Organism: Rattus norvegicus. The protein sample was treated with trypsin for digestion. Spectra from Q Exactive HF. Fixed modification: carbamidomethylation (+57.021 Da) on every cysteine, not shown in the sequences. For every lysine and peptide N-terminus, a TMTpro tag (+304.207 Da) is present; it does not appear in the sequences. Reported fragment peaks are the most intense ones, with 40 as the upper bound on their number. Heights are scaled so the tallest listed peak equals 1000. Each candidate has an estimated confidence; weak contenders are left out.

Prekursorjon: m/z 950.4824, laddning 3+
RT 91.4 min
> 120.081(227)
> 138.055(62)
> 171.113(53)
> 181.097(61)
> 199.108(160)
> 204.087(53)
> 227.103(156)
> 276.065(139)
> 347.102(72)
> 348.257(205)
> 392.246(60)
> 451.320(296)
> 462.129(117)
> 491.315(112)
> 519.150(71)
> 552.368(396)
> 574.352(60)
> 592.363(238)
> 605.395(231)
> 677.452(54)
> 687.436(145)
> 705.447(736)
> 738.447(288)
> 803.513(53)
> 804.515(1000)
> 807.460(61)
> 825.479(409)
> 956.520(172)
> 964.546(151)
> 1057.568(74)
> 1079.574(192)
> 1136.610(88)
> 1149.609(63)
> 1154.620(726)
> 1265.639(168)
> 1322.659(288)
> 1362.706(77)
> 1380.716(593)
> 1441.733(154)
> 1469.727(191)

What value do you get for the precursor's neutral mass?
Neutral mass = 3 × (m/z − 1.00728) = 2848.425 Da.

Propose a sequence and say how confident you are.
SVTLVCDADGFPEPTMSWTK - 99%

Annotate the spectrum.
451.320 is y1, 552.368 is y2, 738.447 is y3, 825.479 is y4, 956.520 is y5, 1057.568 is y6, 1154.620 is y7, 1380.716 is y9, 392.246 is b1, 491.315 is b2, 592.363 is b3, 705.447 is b4, 804.515 is b5, 964.546 is b6, 1079.574 is b7, 1265.639 is b9, 1322.659 is b10, 1469.727 is b11, 1136.610 is y7-H2O, 1362.706 is y9-H2O, 574.352 is b3-H2O, 687.436 is b4-H2O, 677.452 is a4, 1441.733 is a11, 171.113 is internal PT-CO, 181.097 is internal PT-H2O, 199.108 is internal PT, 227.103 is internal PE, 276.065 is internal CD, 347.102 is internal CDA, 462.129 is internal CDAD, 120.081 is imm. F